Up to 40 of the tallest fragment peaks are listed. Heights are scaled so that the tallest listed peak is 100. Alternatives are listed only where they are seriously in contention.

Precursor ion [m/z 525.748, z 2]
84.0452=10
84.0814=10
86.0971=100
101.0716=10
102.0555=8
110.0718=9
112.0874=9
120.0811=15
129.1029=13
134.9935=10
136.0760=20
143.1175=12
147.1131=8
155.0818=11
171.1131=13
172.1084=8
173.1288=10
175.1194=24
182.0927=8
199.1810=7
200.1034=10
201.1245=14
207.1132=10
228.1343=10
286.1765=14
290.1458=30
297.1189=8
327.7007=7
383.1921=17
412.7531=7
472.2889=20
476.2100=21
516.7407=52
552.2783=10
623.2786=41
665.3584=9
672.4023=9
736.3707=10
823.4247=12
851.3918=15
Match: QADIFADDR, secure, 99%
Chemical formula: C44H67N13O17 | Intensity explained: 58% | Cleavages seen: 6 of 8 | Taxon: Pristionchus pacificus
Assignments: 175.1194 y1, 290.1458 y2, 476.2100 y4, 623.2786 y5, 736.3707 y6, 851.3918 y7, 200.1034 b2, 182.0927 b2-H2O, 297.1189 b3-H2O, 101.0716 a1, 172.1084 a2, 516.7407 p-H2O(2+), 84.0452 imm Q-NH3, 86.0971 imm L/I, 112.0874 imm R-NH3, 120.0811 imm F

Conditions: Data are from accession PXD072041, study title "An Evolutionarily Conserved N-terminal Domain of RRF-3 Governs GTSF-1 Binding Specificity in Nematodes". Species listed for the study: Caenorhabditis briggsae and Pristionchus pacificus. Sample conditions: material: whole animals (gravid adults); genotype: wild type; treatment: IgG control (rabbit IgG); time: adult; extract: immunoprecipitation. Digest: trypsin. Spectra were acquired by HCD fragmentation; the instrument was Q Exactive Plus.